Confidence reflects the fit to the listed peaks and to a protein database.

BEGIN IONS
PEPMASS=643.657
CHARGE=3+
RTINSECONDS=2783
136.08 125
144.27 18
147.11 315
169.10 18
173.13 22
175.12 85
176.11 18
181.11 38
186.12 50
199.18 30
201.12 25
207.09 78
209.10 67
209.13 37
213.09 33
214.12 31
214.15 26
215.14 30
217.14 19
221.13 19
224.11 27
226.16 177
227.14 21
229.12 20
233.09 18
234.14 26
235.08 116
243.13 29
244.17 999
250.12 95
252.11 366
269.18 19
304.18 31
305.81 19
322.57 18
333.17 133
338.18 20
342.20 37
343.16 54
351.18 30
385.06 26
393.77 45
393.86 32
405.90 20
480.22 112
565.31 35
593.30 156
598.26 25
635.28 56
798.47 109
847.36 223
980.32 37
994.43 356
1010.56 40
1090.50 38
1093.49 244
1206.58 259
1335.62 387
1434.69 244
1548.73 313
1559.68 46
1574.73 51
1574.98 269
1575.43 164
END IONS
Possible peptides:
- HNVELVFPDRFESDPK (90%)
Formula: C87H129N23O27
Calculated mass: 1927.9428 Da
Share of listed intensity explained: 39%
Backbone bonds with an ion: 6 of 15
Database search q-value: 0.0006
Source protein: Vigilin (A0A5K4FAU6)
Location: 752-767
Residues whose order the peaks leave open: H1-N2, V6-D14
Peak annotations: 147.11 [y1 +K], 244.17 [y2 +P], 252.11 [b2 +HN], 351.18 [b3 +V], 480.22 [b4 +E], 593.30 [b5 +L], 226.16 [y2-H2O], 227.14 [y2-NH3], 235.08 [b2-NH3], 333.17 [b3-H2O], 224.11 [a2], 565.31 [a5], 342.20 [internal-VEL], 343.16 [internal-NVE]

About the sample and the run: Species of origin: Schistosoma mansoni. Conditions of this sample: material: esophageal fragment; time: adult, 45 days after mouse infection. Digestion of the proteins employed trypsin.